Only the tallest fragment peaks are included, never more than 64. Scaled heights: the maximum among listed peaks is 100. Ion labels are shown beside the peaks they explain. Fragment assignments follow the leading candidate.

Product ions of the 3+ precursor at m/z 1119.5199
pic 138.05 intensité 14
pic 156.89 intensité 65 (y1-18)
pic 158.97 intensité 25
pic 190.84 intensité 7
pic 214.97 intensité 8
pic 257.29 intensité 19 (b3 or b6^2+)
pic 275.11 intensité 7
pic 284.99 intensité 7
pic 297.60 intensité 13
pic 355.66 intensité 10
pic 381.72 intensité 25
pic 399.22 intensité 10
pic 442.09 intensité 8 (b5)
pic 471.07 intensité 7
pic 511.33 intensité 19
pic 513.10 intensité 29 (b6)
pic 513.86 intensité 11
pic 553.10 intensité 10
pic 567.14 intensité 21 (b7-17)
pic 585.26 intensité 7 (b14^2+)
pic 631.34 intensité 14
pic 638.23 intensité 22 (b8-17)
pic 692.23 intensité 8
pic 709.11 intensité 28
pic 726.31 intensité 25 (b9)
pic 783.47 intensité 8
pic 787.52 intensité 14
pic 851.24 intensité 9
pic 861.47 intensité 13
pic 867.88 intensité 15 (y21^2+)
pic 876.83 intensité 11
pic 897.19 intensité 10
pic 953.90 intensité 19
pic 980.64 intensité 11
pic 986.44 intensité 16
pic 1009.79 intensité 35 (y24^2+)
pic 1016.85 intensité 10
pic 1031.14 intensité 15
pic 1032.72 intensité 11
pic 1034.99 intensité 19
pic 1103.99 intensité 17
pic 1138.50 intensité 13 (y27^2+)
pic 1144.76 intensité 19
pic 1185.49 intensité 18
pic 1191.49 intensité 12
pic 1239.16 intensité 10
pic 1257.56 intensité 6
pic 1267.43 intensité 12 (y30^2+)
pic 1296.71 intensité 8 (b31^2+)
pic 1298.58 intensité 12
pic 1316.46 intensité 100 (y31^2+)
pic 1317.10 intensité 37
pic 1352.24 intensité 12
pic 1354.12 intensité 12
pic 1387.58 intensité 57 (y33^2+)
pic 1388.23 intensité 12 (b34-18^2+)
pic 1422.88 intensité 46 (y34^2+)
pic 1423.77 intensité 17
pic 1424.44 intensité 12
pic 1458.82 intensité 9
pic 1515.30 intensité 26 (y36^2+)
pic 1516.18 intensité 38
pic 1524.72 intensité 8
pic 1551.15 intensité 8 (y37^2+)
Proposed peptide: AANANAAAAPSTASVAAPDSDAGGGGGPGTRGSGSGSASR (0.90)
Modifications: none
Chemical formula: C131H214N48O56
Monoisotopic mass: 3355.5373 Da
Intensity explained: 46%
Bond coverage: 12 of 39
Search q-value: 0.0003
Source protein: Transcriptional repressor scratch 1 (Scrt1, Q99M85)
Order not shown by the fragments: A1-N3, S11-A13, V15-A16, A17-D19, S20-R31, G32-R40

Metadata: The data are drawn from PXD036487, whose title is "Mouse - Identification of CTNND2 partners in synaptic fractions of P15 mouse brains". The origin of the sample is Mus musculus. Conditions of this sample: strain: Swiss; material: brain synaptic membrane fraction; time: postnatal day 15. Proteins were subjected to digestion with trypsin. Peptides were fragmented with HCD and the spectra were recorded on Orbitrap Fusion. Low-resolution MS/MS; allow 0.5 m/z on fragment masses.